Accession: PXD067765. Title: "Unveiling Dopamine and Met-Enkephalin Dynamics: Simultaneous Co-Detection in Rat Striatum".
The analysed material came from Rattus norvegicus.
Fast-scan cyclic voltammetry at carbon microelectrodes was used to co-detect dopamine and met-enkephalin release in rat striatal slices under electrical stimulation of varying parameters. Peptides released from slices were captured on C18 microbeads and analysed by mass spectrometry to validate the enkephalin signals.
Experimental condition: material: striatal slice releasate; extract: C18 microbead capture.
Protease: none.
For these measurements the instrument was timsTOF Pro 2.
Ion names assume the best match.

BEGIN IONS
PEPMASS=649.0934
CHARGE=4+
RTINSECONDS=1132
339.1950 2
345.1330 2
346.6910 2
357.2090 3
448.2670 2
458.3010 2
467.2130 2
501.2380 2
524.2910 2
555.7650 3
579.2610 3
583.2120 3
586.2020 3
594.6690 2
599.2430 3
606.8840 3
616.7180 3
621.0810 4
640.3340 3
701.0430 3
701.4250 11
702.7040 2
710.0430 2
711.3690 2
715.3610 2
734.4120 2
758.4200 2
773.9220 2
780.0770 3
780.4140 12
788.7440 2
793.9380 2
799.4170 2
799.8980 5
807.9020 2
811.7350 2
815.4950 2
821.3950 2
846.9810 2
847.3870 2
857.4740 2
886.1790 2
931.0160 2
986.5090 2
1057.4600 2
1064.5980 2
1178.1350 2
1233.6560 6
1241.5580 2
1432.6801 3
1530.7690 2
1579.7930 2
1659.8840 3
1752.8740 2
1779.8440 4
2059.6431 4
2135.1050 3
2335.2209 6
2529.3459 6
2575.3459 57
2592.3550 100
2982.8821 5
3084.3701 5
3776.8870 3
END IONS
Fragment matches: y4 458.30; y6 701.43; y9 1064.60; y16 2+ 931.02; b3 357.21; b7 847.39; b15 1779.84; y9-NH3 2+ 524.29; y17-NH3 2+ 986.51; b3-H2O 339.20; b14-H2O 2+ 799.90
Peptide matches:
  EKVTM(+15.99)QNLNDRLASYLDKVRAL 0.90
Chemical formula: C111H189N33O36S | Calculated mass: 2592.3694 Da | Error: -9.6 ppm | Backbone bonds with an ion: 7 of 21